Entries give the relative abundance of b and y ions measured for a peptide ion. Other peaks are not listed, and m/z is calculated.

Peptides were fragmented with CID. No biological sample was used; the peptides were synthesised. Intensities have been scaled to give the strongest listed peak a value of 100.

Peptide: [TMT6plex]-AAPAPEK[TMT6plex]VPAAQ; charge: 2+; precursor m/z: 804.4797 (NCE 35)
301.207 22 b1
372.244 42 b2
386.203 13 y4
469.297 5 b3
485.272 2 y5
534.816 6 y8²⁺
540.334 18 b4
562.347 46 b7²⁺
611.882 100 b8²⁺
618.861 7 y10²⁺
654.380 7 y11²⁺
660.408 7 b9²⁺
695.927 70 b10²⁺
731.445 89 b11²⁺
766.430 11 b6
842.530 9 y6
971.572 1 y7
1068.625 32 y8
1123.688 9 b7
1139.662 4 y9
1222.756 26 b8
1236.715 56 y10
1307.752 13 y11

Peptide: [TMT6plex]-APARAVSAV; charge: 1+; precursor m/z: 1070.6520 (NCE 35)
301.207 7 b1
398.260 2 b2
469.297 14 b3
602.362 13 y6
625.398 56 b4
673.399 2 y7
696.435 18 b5
770.452 66 y8
795.504 26 b6
882.536 27 b7
953.573 100 b8

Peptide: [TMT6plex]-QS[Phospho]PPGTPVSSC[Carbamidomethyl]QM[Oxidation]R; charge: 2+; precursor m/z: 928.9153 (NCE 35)
358.229 7 b1
525.227 21 b2
666.805 2 y12²⁺
697.276 2 y5
784.308 6 y6
877.402 2 b6
883.376 2 y7
980.429 10 y8
1073.523 4 b8
1081.476 2 y9
1138.498 4 y10
1235.551 2 y11
1332.604 100 y12
1499.602 1 y13

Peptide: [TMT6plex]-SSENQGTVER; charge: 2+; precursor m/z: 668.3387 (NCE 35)
304.162 6 y2
317.202 11 b1
403.230 6 y3
404.234 11 b2
466.725 11 y8²⁺
504.278 5 y4
533.277 32 b3
561.299 26 y5
647.320 25 b4
689.358 5 y6
775.378 29 b5
803.401 58 y7
832.400 29 b6
932.443 22 y8
933.448 48 b7
1019.475 25 y9
1032.516 43 b8
1161.558 100 b9

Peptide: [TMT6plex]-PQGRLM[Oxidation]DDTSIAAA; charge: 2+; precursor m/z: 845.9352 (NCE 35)
522.279 19 b7²⁺
579.792 43 b8²⁺
673.832 19 b10²⁺
730.374 29 b11²⁺
765.893 100 b12²⁺
801.411 62 b13²⁺
1043.551 5 b7

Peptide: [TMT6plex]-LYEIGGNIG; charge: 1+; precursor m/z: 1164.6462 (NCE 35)
343.254 5 b1
506.318 17 b2
635.360 73 b3
748.444 49 b4
805.466 26 b5
822.399 2 y8
862.487 20 b6
976.530 97 b7
1089.614 100 b8

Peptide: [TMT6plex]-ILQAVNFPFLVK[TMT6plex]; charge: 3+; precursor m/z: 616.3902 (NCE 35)
343.254 1 b1
376.276 82 y1
416.778 100 y5²⁺
456.338 3 b2
475.344 74 y2
490.313 31 y6²⁺
547.334 14 y7²⁺
584.397 19 b3
588.428 41 y3
596.868 15 y8²⁺
655.434 7 b4
735.497 16 y4
752.958 3 y11²⁺
754.502 11 b5
832.549 56 y5
868.545 24 b6
979.618 3 y6
1015.614 54 b7
1093.661 2 y7
1259.735 2 b9